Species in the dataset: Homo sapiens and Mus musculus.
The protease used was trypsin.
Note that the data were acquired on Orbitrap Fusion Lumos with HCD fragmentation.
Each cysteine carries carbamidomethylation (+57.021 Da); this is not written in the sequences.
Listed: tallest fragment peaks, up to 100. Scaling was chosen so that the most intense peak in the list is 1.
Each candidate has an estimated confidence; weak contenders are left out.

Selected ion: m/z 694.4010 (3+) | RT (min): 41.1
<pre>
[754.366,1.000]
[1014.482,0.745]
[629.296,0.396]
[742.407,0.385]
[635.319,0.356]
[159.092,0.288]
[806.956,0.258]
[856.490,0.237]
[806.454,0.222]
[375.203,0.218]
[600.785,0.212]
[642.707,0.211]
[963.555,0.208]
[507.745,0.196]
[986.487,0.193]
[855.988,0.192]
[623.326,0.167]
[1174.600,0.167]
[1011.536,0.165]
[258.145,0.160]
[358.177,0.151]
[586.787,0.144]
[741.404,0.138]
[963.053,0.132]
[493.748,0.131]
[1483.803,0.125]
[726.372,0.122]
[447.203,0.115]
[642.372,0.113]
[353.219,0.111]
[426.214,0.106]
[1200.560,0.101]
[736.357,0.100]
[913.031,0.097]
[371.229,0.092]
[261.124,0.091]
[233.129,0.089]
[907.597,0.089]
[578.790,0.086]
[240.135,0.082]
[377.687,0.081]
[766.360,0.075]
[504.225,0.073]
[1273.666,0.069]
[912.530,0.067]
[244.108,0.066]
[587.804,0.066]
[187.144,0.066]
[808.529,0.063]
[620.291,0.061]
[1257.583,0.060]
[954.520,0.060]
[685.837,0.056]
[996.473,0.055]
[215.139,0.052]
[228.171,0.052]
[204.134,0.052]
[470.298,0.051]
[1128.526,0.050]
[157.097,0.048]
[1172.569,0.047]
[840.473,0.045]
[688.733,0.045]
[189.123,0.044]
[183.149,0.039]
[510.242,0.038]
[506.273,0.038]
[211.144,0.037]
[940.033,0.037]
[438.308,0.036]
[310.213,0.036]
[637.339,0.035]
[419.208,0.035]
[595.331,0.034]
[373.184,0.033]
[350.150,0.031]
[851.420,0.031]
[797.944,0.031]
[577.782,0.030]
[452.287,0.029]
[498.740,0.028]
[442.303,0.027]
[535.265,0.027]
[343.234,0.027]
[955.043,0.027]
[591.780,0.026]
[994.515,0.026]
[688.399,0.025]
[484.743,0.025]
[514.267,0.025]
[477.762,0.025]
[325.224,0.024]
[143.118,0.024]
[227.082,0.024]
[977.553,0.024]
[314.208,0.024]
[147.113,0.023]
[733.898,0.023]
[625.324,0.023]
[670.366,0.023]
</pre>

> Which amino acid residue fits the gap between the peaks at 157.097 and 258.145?
The spacing of 101.048 matches threonine (T), whose residue mass is 101.048.

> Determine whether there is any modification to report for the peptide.
No, none to report.

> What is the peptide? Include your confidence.
GVTIVKPIVYGNVARYFGK
Reliability: 99%

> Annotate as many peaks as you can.
147.113 (y1); 204.134 (y2); 514.267 (y4); 670.366 (y5); 741.404 (y6); 840.473 (y7); 954.520 (y8); 477.762 (y8++); 1011.536 (y9); 506.273 (y9++); 1174.600 (y10); 587.804 (y10++); 1273.666 (y11); 637.339 (y11++); 1483.803 (y13); 742.407 (y13++); 806.454 (y14++); 855.988 (y15++); 912.530 (y16++); 963.053 (y17++); 642.372 (y17+++); 157.097 (b2); 258.145 (b3); 371.229 (b4); 470.298 (b5); 808.529 (b8); 907.597 (b9); 994.515 (y9-NH3); 733.898 (y13-NH3++); 797.944 (y14-NH3++); 240.135 (b3-H2O); 353.219 (b4-H2O); 452.287 (b5-H2O); 343.234 (a4); 442.303 (a5); 688.399 (p-H2O+++); 688.733 (p-NH3+++); 310.213 (internal PIV); 314.208 (internal VTI); 325.224 (internal VKP); 438.308 (internal IVKP); 642.707 (y17+++ isotope); 806.956 (y14++ isotope); 856.490 (y15++ isotope); 913.031 (y16++ isotope); 963.555 (y17++ isotope)